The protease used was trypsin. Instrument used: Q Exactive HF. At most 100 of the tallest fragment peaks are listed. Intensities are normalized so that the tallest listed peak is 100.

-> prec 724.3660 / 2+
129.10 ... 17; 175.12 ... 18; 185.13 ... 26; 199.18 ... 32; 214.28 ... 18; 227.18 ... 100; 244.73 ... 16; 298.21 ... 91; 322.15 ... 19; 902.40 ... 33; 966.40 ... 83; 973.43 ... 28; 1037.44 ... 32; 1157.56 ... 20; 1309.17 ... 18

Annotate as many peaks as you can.
175.12 y1 | 322.15 y2 | 966.40 y8 | 1037.44 y9 | 227.18 b2 | 298.21 b3 | 902.40 y8-CH4SO | 973.43 y9-CH4SO | 199.18 a2 | 185.13 LA internal

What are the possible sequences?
{"LLALAGQQSEDM[Oxidation]R": "very high, 99%"}

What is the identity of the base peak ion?
Peak m/z 227.18 -> b2: the first 2 residues (LL), charge 1+.